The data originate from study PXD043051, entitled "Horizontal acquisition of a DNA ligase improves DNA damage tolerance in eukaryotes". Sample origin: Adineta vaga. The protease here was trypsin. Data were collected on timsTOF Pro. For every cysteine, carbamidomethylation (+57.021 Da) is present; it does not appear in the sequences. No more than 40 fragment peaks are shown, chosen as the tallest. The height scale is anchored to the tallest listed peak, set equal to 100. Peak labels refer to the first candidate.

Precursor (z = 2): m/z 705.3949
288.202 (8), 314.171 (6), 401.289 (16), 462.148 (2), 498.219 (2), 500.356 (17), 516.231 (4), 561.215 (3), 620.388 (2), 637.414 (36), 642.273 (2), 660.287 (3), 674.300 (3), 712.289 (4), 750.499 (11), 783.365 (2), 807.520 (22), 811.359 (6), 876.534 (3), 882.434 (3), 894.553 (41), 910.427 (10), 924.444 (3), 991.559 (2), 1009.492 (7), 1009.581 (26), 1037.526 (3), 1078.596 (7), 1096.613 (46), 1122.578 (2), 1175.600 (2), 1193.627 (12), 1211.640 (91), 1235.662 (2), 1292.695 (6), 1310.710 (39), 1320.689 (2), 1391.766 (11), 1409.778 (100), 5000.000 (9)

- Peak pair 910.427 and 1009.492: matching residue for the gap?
  The difference is 99.065, which corresponds to valine (V), residue mass 99.068.

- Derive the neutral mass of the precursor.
  The expression (m/z − 1.00728) × 2 evaluates to 1408.775 Da.

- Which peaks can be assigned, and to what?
  288.202 = y2; 401.289 = y3; 500.356 = y4; 637.414 = y5; 750.499 = y6; 807.520 = y7; 894.553 = y8; 1009.581 = y9; 1096.613 = y10; 1211.640 = y11; 1310.710 = y12; 314.171 = b3; 516.231 = b5; 660.287 = b7; 910.427 = b9; 1009.492 = b10; 1122.578 = b11; 1235.662 = b12; 620.388 = y5-NH3; 876.534 = y8-H2O; 1078.596 = y10-H2O; 1193.627 = y11-H2O; 1292.695 = y12-H2O; 498.219 = b5-H2O; 642.273 = b7-H2O; 882.434 = a9; 1409.778 = p

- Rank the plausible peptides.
  1. VVDSDSGLHVILR	very strong

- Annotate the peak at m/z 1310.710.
  m/z 1310.710 corresponds to y12, i.e. the last 12 residues (VDSDSGLHVILR), charge 1+.

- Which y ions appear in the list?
  y2, y3, y4, y5, y6, y7, y8, y9, y10, y11 and y12.

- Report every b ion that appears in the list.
  b3, b5, b7, b9, b10, b11 and b12.

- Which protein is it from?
  Peptidyl-prolyl cis-trans isomerase (EDS130_LOCUS19426, A0A814NDS1, Adineta ricciae), residues 150 to 162; it is shared, with other genes numbering 3.